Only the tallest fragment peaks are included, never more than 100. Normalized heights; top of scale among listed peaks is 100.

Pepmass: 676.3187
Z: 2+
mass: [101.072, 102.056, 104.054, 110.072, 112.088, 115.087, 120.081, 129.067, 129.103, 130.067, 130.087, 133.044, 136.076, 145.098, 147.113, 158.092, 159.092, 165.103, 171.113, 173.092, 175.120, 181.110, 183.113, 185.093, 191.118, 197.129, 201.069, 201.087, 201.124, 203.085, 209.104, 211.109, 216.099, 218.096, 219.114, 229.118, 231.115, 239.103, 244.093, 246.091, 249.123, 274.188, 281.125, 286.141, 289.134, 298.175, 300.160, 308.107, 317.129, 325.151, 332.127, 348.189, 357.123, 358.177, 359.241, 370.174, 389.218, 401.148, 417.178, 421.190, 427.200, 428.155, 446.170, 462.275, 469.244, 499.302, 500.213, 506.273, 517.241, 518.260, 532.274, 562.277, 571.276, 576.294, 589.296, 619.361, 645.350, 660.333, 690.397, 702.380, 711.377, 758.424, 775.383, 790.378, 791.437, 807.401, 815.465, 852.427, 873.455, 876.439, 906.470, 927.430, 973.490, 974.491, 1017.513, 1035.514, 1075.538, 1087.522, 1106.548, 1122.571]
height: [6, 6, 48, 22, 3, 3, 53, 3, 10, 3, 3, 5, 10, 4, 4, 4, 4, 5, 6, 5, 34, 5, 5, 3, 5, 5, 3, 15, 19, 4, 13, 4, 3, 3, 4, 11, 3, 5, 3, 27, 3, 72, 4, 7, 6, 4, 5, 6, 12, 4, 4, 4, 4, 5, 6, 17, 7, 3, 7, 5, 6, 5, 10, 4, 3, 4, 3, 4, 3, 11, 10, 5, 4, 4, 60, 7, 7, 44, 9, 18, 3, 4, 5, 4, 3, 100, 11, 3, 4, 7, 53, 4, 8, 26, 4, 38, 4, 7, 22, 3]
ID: GGMAEVFAAEDVR
Conf.: 0.99
Modified residues: none
Chemical formula: C57H90N16O20S
Precursor mass error: -0.7 ppm
Share of listed intensity explained: 63%
Backbone bonds with an ion: 10 of 12
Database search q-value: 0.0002
Species: Streptomyces rimosus
Fragment annotation:
- 102.056: immonium E
- 104.054: immonium M
- 112.088: immonium R-NH3
- 120.081: immonium F
- 158.092: y1-NH3
- 173.092: AE-CO internal
- 175.120: y1
- 191.118: FA-CO internal
- 201.087: AE internal
- 201.124: EV-CO internal
- 203.085: MA internal
- 211.109: EV-H2O internal
- 218.096: a3
- 219.114: FA internal
- 229.118: EV internal
- 246.091: b3
- 274.188: y2
- 289.134: a4
- 317.129: b4
- 332.127: MAE internal
- 389.218: y3
- 446.170: b5
- 518.260: y4
- 589.296: y5
- 660.333: y6
- 790.378: y7-NH3
- 807.401: y7
- 906.470: y8
- 1035.514: y9
- 1106.548: y10

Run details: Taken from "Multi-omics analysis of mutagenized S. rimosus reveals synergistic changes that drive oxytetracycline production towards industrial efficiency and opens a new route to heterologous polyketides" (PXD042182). The sample under study is from Streptomyces rimosus subsp. rimosus. Experimental condition: material: cells. Digestion: trypsin. Acquisition was done on Q Exactive HF. Note that fragments of known charge are reported as if singly charged.